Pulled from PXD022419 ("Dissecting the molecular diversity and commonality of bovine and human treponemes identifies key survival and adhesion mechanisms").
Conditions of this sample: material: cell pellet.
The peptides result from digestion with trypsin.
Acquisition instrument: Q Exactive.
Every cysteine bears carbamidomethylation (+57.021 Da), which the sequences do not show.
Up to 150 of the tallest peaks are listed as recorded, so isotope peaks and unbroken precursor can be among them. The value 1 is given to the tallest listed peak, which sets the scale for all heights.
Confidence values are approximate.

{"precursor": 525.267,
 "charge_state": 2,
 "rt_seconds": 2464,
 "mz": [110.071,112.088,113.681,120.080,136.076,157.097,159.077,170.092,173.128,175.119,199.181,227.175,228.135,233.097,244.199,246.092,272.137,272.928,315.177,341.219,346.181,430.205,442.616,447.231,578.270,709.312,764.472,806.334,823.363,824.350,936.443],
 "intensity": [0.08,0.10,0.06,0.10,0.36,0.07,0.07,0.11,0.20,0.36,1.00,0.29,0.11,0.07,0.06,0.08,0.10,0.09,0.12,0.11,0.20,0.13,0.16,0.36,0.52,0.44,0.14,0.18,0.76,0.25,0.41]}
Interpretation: ILNMMTGNR (confidence 99%)
PTMs: none | Calculated monoisotopic mass: 1048.5158 Da | Share of listed intensity explained: 75% | Bond coverage: 7 of 8 | Neutral mass: 1048.519 Da
Fragment assignments: 175.119 -> y1, 346.181 -> y3, 447.231 -> y4, 578.270 -> y5, 709.312 -> y6, 823.363 -> y7, 936.443 -> y8, 227.175 -> b2, 341.219 -> b3, 272.137 -> y2-NH3, 430.205 -> y4-NH3, 806.334 -> y7-NH3, 199.181 -> a2, 159.077 -> int TG, 228.135 -> int LN, 233.097 -> int MT, 246.092 -> int NM, 112.088 -> imm(R-NH3)